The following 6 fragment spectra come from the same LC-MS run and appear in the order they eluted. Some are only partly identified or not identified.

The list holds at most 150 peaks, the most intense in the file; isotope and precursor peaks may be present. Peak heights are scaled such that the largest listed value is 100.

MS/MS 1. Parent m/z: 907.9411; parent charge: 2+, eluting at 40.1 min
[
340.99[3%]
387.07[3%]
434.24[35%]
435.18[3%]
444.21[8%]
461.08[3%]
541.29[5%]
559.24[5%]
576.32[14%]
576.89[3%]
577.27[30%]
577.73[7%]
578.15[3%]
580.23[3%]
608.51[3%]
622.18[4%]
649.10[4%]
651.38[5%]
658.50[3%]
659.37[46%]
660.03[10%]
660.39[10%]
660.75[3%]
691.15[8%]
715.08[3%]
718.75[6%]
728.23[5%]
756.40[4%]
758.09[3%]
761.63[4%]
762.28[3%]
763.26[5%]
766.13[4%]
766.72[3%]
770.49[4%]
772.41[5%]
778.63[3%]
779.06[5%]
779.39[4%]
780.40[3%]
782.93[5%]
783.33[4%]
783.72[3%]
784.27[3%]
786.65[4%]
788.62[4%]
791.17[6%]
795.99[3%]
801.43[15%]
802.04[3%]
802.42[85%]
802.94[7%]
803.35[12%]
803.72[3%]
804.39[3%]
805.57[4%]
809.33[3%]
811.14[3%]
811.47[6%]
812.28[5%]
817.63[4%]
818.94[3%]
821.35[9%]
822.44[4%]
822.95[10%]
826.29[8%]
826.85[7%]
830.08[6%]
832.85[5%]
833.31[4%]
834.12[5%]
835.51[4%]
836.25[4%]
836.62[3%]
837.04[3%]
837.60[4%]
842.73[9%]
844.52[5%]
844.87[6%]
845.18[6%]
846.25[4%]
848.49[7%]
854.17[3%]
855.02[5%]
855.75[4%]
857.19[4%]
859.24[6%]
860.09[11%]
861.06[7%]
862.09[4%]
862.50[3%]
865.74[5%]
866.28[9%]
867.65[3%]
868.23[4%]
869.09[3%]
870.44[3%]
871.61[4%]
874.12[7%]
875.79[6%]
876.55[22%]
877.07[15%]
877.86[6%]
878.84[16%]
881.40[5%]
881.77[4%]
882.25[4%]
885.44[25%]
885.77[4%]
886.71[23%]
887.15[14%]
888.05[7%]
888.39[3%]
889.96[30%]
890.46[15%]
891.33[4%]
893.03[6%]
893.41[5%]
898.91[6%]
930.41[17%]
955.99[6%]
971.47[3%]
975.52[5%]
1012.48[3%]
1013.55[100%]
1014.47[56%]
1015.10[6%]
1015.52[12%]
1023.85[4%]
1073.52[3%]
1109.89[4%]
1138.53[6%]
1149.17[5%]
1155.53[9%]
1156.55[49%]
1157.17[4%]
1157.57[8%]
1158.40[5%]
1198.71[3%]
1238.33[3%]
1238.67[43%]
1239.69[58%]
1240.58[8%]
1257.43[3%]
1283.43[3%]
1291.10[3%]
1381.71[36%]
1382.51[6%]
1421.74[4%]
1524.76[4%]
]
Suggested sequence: (+304.21)-EPQPEQPQPSTSAN(+0.98)
Estimated confidence: uncertain
Close rivals: (+304.21)-EPQPEQPQ(+0.98)PSTSAN [outside chance]; (+304.21)-EPQPEQ(+0.98)PQPSTSAN [outside chance]
Observed mass: 1813.868 Da
Marked peaks under the best match:
b1 434.24
b1 13C 435.18
y6-H2O 559.24
y6 577.27
b3 659.37
b4 756.40
y8 802.42
b5 885.44
y9 930.41
b6 1013.55
b6 13C 1014.47
y11-H2O 1138.53
y11 1156.55
b8 1238.67
y13 1381.71

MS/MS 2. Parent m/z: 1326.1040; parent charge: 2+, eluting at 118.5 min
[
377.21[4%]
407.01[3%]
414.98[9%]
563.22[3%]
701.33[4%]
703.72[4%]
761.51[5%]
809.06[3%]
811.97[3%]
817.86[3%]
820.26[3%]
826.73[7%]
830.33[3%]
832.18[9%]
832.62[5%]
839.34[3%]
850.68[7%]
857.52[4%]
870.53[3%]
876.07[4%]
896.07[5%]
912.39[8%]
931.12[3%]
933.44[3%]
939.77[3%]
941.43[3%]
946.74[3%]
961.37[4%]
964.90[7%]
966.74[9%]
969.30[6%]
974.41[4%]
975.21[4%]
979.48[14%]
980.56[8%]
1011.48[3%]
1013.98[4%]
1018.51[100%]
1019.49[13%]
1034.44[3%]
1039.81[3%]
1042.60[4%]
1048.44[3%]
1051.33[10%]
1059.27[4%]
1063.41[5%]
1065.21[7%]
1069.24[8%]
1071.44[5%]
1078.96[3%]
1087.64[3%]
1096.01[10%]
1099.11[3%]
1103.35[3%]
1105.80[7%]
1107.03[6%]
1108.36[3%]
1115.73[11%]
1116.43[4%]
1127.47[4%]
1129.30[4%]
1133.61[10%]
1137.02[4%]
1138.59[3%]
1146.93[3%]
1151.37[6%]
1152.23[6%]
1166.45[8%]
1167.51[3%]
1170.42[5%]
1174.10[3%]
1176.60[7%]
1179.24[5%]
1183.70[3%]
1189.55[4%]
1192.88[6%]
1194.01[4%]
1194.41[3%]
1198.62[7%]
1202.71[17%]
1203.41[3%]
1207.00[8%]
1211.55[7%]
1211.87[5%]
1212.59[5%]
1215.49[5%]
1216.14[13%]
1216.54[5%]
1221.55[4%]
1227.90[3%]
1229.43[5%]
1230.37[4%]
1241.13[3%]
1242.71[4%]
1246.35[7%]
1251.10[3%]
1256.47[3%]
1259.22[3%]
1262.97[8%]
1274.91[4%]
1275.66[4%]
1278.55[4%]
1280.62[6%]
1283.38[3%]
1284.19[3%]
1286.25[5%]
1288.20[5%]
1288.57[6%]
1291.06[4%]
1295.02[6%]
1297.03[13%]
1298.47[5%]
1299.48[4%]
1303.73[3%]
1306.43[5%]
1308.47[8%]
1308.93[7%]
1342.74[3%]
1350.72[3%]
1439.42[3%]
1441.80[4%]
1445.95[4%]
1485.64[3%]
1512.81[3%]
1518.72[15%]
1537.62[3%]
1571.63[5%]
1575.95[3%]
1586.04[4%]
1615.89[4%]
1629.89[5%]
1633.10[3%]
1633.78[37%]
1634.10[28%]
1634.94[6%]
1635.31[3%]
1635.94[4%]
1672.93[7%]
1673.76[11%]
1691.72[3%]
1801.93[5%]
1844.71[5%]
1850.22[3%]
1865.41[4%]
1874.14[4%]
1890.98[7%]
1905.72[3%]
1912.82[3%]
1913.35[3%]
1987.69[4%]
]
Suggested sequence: (+304.21)-SGGGTGEEPGSQGLN(+0.98)GEAGPEDSTR
Estimated confidence: probable
Formula: C99[13C]7H168N30[15N]2O47 | Bonds covered: 4 of 24 | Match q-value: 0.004 | Observed mass: 2650.193 Da
Marked peaks:
y7 761.51
b8 979.48
b8 13C 980.56
y10 1018.51
y10 13C 1019.49
b10 1133.61
b11-H2O 1202.71
y15 or b14 1518.72
b15 1633.78
b16-NH3 1673.76
b18 1890.98
y19-H2O 1912.82

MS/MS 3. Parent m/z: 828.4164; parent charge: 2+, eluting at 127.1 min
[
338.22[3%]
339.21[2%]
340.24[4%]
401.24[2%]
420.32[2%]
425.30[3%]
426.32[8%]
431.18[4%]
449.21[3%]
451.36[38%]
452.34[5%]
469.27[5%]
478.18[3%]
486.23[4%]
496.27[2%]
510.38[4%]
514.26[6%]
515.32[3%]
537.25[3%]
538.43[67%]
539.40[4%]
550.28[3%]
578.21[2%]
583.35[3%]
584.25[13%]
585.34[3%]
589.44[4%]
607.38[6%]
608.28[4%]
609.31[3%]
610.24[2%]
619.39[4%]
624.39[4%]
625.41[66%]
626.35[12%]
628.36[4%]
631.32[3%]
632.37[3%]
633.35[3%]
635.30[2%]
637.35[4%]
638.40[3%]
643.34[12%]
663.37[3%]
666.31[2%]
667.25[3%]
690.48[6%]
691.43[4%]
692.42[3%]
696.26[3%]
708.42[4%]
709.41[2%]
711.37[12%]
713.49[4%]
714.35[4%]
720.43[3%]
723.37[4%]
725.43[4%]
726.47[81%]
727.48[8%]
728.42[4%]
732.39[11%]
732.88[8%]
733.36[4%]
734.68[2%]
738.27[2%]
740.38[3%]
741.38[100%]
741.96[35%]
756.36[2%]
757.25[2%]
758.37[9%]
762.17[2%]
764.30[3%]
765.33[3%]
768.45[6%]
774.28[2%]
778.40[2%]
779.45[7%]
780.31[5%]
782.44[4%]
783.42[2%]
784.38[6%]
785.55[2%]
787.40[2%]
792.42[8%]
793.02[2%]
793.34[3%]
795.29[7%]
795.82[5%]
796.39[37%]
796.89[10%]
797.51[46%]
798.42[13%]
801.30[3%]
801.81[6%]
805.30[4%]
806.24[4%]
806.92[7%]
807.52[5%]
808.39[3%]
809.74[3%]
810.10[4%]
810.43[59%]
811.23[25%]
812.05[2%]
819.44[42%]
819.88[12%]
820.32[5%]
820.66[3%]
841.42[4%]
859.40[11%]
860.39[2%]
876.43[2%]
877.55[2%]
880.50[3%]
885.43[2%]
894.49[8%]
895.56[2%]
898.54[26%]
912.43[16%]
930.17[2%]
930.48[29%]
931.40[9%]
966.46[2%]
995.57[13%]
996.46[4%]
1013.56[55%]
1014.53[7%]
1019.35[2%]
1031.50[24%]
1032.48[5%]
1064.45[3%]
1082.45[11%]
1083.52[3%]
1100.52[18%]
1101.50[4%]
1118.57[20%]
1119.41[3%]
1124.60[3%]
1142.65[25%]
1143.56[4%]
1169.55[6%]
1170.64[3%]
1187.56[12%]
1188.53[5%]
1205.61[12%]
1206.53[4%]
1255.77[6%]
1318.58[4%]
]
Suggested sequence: SSPELEDTATSSK(+304.21)
Estimated confidence: secure
Formula: C62[13C]7H115N15[15N]2O29 | Bonds covered: 10 of 12 | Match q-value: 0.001 | Observed mass: 1654.818 Da
Marked peaks:
b4 401.24
y1 451.36
y1 13C 452.34
b5-H2O 496.27
b5 514.26
y2 538.43
y2 13C 539.40
y3-H2O 607.38
y3 625.41
y3 13C 626.35
b6 643.34
y4-H2O 708.42
y4 726.47
y4 13C 727.48
y11-H2O++ 732.39
b7-H2O 740.38
y11++ 741.38
b7 758.37
y5 797.51
y5 13C 798.42
prec-H2O++ 819.44
b8-H2O 841.42
b8 859.40
b8 13C 860.39
y6-H2O 880.50
y6 898.54
b9-H2O 912.43
b9 930.48
b9 13C 931.40
y7-H2O 995.57
y7 1013.56
y7 13C 1014.53
b10 1031.50
b10 13C 1032.48
b11-H2O 1100.52
b11-H2O 13C 1101.50
b11 1118.57
b11 13C 1119.41
y8-H2O 1124.60
y8 1142.65
y8 13C 1143.56
b12-H2O 1187.56
b12-H2O 13C 1188.53
b12 1205.61
b12 13C 1206.53
y9 1255.77

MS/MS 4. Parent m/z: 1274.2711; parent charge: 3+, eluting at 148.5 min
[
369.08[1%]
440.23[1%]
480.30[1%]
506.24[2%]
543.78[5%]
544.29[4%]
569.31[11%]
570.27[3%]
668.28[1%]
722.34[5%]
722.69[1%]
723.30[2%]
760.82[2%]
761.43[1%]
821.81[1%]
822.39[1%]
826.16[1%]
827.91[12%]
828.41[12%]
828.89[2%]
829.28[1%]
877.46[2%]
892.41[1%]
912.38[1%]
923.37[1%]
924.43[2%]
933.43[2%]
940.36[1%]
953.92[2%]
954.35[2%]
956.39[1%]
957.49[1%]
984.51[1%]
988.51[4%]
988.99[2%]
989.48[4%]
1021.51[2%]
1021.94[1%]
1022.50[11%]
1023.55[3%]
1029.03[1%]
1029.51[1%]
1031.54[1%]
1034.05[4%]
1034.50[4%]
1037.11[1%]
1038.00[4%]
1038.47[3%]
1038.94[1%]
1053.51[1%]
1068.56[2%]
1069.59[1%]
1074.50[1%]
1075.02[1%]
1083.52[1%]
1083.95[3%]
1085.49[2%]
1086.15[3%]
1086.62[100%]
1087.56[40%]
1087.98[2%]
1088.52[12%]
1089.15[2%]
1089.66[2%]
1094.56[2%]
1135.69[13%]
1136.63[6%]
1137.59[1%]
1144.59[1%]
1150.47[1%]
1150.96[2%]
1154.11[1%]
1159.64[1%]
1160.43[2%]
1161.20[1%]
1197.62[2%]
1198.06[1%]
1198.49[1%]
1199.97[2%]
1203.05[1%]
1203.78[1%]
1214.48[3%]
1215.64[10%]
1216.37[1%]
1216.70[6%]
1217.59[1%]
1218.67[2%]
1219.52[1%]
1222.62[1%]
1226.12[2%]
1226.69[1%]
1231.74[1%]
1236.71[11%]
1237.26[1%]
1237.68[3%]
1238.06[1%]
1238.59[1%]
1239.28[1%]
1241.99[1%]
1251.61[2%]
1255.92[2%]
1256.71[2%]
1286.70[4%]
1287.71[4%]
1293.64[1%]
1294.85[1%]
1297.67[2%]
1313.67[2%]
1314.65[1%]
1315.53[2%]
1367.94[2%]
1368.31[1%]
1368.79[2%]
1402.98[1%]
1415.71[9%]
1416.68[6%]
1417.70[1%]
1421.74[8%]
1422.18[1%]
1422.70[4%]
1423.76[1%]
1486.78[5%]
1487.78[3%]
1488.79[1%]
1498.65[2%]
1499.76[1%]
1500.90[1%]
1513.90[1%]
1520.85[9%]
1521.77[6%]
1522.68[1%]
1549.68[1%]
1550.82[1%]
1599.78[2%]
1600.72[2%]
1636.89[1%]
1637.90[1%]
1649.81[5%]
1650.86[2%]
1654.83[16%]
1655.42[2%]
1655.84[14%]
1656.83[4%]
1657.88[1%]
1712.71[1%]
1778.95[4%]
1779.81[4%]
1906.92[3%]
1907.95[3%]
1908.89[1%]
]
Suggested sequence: (+304.21)-GTTEDDVLTGQVEEQC(+57.02)VPAAEAEPPAVSETTER via the M+1 peak
Estimated confidence: secure
Formula: C152[13C]7H256N40[15N]2O64S | Bonds covered: 17 of 32 | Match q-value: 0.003 | Observed mass: 3819.791 Da (M+1 peak)
Marked peaks:
y10++ 543.78
y6 722.34
y16++ 827.91
y17++ 877.46
y9 989.48
b7 1022.50
b7 13C 1023.55
b16++ 1034.05
y10-H2O 1068.56
y10-H2O 13C 1069.59
y20++ 1086.15
y10 1086.62
y10 13C 1087.56
b8 1135.69
b8 13C 1136.63
y11 1215.64
b9 1236.71
y12 1286.70
y12 13C 1287.71
y13 1415.71
y13 13C 1416.68
b11 1421.74
y14 1486.78
y14 13C 1487.78
b12 1520.85
b12 13C 1521.77
b13 1649.81
b13 13C 1650.86
y16 1654.83
b14 1778.95
b14 13C 1779.81
b15 1906.92
b15 13C 1907.95

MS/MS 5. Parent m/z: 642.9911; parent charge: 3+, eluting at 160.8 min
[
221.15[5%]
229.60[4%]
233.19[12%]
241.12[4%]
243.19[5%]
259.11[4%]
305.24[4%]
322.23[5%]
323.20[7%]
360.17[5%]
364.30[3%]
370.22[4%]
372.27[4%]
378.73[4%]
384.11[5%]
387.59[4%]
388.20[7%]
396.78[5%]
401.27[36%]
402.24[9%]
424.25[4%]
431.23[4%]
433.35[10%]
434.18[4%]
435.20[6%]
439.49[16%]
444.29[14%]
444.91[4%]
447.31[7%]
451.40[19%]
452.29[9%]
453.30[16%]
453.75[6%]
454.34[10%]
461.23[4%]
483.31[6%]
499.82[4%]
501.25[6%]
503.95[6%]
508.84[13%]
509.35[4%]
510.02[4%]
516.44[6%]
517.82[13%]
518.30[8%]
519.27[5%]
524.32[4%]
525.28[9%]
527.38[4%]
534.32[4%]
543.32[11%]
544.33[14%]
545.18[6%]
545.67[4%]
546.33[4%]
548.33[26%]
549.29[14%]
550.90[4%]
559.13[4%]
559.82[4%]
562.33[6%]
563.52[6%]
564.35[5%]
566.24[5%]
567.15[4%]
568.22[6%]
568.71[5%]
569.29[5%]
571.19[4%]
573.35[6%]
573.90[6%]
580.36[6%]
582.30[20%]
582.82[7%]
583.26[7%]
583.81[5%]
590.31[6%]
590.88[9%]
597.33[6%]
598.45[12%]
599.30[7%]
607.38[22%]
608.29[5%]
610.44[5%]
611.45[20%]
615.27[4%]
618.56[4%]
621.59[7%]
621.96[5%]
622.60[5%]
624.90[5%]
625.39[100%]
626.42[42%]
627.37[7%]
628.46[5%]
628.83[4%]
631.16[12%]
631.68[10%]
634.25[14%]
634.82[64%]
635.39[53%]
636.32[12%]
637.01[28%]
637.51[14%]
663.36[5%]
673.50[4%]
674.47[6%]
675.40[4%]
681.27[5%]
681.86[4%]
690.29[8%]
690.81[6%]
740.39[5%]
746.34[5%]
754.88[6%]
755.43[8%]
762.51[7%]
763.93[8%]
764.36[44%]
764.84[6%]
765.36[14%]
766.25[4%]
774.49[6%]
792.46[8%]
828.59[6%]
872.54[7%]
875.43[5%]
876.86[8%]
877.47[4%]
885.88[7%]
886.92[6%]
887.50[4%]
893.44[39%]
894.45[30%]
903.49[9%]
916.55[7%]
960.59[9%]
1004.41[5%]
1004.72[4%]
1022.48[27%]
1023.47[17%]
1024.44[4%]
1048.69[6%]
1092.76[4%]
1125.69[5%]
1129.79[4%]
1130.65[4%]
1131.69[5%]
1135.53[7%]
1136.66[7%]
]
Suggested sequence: K(+304.21)TEELEEESFPER
Estimated confidence: uncertain
Close rivals: (+304.21)-KTEELEEESFPER [uncertain]
Observed mass: 1925.951 Da
Marked peaks under the best match:
y3 401.27
y3 13C 402.24
b5++ 453.30
b6-H2O++ 508.84
b6++ 517.82
b2 534.32
y4 548.33
b7++ 582.30
y5 635.39
y5 13C 636.32
prec-H2O+++ 637.01
b3 663.36
b9++ 690.29
y6 764.36
b4 792.46
y7 893.44
y8 1022.48
y8 13C 1023.47
y9 1135.53

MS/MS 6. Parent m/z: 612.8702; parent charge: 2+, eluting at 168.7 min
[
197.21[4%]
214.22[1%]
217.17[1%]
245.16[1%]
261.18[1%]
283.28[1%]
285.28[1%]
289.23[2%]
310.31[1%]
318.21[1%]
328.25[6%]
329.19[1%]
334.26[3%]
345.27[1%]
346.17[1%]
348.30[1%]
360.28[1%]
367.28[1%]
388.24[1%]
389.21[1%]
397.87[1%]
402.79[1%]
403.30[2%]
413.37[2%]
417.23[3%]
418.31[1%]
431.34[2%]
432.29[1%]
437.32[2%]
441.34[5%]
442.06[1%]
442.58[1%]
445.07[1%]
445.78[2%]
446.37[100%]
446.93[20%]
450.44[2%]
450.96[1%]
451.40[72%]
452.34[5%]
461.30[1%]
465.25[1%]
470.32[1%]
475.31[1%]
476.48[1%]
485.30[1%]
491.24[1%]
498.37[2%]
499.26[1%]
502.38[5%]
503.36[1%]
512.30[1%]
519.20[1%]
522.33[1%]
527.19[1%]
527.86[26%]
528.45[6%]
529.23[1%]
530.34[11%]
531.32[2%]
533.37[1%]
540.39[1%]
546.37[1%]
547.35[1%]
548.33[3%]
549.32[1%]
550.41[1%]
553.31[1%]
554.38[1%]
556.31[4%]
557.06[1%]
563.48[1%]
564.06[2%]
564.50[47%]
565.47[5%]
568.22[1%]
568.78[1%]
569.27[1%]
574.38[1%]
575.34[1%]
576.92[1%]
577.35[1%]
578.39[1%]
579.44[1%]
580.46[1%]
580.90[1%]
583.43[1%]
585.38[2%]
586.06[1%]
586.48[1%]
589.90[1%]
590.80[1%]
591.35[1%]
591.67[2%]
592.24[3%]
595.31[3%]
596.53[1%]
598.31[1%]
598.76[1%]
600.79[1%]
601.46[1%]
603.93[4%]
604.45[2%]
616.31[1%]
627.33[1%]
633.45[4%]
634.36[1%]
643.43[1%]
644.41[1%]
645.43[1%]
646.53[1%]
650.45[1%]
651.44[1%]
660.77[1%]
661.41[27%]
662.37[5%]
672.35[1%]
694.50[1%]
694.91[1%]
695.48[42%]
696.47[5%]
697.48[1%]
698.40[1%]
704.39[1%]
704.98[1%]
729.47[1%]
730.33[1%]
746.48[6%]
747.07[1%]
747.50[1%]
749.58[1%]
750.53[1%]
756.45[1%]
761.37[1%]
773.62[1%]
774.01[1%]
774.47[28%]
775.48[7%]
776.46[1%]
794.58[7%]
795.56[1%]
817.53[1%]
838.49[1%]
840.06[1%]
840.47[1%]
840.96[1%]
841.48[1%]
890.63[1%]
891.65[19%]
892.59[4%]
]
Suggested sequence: IGYPVMIK(+304.21)
Estimated confidence: secure
Formula: C52[13C]7H98N10[15N]2O13S | Bonds covered: 7 of 7 | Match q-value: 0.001 | Observed mass: 1223.726 Da
Marked peaks:
b3 334.26
b4-H2O 413.37
y5++ 446.37
y1 451.40
y1 13C 452.34
a5 502.38
y6++ 527.86
b5 530.34
b5 13C 531.32
y7++ 556.31
y2 564.50
y2 13C 565.47
prec-H2O++ 603.93
a6 633.45
b6 661.41
b6 13C 662.37
y3 695.48
y3 13C 696.47
a7 746.48
b7 774.47
b7 13C 775.48
y4 794.58
y4 13C 795.56
y5 891.65
y5 13C 892.59

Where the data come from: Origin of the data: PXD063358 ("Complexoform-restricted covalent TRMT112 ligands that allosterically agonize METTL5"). The origin of the sample is Homo sapiens. Chemical proteomic (activity-based protein profiling) study of bicyclopyrrolidine acrylamide stereoprobes to find proteins they engage stereoselectively in human cancer cells, leading to a TRMT112 ligand that acts only in the METTL5 complex. These runs are fractions of one TMT multiplex from protein-directed ABPP in Ramos cells pretreated with non-alkyne competitors or DMSO and then with stereomatched alkyne probes. Recorded for this sample: strain: Ramos; material: cells; extract: streptavidin enrichment of probe-labelled proteins (protein-directed ABPP); method: TMT multiplex, MS3, Orbitrap; multiplexed conditions: DMSO or competitors FWG-1A, FWG-1B, FWG-2A, FWG-2B (50 µM, 3 h) followed by alkyne probes FWG-3A, FWG-3B, FWG-4A, FWG-4B (10 µM, 1 h); fraction: 02. The proteins were cleaved with trypsin. Frag. method: CID. The fragment scans are low resolution (about ±0.5 m/z).